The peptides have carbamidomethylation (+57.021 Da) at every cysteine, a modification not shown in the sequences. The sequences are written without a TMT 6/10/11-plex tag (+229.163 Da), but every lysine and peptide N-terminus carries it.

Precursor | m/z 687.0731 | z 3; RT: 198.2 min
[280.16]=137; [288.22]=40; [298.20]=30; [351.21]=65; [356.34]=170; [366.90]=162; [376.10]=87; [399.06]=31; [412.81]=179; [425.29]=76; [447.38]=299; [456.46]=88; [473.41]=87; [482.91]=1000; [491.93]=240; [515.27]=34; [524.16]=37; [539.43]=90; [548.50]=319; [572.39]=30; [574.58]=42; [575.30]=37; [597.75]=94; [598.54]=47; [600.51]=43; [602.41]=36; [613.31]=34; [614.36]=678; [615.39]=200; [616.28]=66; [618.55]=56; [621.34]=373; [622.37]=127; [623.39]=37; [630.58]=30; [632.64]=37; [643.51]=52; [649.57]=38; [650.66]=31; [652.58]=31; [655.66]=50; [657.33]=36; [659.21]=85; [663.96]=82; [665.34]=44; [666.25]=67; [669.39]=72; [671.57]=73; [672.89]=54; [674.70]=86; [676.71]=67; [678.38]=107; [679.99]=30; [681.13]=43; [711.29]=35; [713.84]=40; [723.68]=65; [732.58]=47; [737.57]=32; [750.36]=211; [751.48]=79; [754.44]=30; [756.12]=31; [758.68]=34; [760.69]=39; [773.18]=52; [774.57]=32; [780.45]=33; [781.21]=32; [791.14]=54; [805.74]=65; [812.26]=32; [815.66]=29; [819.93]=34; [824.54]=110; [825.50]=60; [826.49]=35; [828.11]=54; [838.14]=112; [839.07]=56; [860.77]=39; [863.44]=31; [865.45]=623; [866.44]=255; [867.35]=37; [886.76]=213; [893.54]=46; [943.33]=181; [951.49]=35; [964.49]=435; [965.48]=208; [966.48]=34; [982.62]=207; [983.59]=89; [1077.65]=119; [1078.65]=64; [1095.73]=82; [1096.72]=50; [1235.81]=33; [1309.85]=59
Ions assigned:
288.22 y2+ +IR
425.29 y3+ +H
621.34 y5+ +PV
750.36 y6+ +E
865.45 y7+ +D
964.49 y8+ +V
674.70 y12++
515.27 b3+ +LTA
614.36 b4+ +V
356.34 b5++ +P
824.54 b6+ +L
456.46 b7++ +S
982.62 b8+ +A
491.93 b8++
1095.73 b9+ +L
548.50 b9++
597.75 b10++ +V
1309.85 b11+ +D
886.76 b15++
943.33 b16++ +I
893.54 b7-H2O+
412.81 y11+++ or b6++
1077.65 y9+ or b9-H2O+
615.39 b4+ 13C
622.37 y5+ 13C
751.48 y6+ 13C
825.50 b6+ 13C
866.44 y7+ 13C
965.48 y8+ 13C
983.59 b8+ 13C
1096.72 b9+ 13C
Putative IDs:
1) LTAVPLSALVDEPVHIR, 99%
Modified residues: only the fixed ones | Elemental formula: C91[13C]4H160N23[15N]O26 | Theoretical neutral mass: 2058.2040 Da | Error: -3.2 ppm | Cleavages seen: 13 of 16 | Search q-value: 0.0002 | Protein's organism: Rattus norvegicus | Observed mass: 2058.197 Da

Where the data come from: Species: Rattus norvegicus. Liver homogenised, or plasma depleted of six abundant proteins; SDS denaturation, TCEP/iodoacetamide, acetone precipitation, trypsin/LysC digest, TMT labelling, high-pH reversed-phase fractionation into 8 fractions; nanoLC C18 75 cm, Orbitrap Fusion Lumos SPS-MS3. Recorded for this sample: strain: Han Wistar (RjHan:WI); time: 12 weeks on diet; diet: CDAA and CSAA animals mixed in one TMT plex. Digestion: trypsin. How were the spectra acquired? On Orbitrap Fusion Lumos, using CID. MS2 resolution: low (0.5 m/z tolerance).